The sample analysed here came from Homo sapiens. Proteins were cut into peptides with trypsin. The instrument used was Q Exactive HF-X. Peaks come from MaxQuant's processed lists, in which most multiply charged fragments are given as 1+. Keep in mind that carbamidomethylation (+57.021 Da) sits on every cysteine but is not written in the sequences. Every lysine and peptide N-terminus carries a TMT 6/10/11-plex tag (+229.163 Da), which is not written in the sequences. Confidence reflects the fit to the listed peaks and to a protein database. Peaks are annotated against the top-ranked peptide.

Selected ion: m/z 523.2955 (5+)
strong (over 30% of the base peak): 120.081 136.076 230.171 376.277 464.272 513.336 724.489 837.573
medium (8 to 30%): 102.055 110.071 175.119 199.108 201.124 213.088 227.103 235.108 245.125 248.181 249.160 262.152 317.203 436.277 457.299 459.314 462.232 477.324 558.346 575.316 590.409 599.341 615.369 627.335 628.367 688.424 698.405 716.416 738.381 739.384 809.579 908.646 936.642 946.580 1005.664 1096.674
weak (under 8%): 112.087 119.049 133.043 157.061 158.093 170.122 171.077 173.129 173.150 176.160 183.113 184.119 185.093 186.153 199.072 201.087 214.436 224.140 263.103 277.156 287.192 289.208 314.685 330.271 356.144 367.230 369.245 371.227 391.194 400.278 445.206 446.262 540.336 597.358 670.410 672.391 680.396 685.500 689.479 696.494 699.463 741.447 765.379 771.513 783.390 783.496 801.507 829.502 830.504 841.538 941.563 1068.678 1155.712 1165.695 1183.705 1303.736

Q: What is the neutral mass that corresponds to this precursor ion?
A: 2611.441 Da, where the mass equals 5 times (m/z − 1.00728).

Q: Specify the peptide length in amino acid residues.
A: A total of 16 residues.

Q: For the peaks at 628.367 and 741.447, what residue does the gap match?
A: Gap 113.080: leucine or isoleucine (L/I), residue mass 113.084.

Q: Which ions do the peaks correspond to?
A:
102.055	Imm-E
110.071	Imm-H
120.081	Imm-F
133.043	Imm-C(cam)
184.119	b1^2
230.171	whole tag
314.685	y3^2
367.230	b1
371.227	y4^2
376.277	y1
513.336	y2
628.367	y3
696.494	a2
724.489	b2
741.447	y4
809.579	a3
837.573	b3
908.646	a4
936.642	b4
941.563	y6
1068.678	a5
1096.674	b5
1155.712	a6
1165.695	b6-H2O
1183.705	b6

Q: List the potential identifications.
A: HKLVCSPDFESLLDHK
Estimated probability: 0.99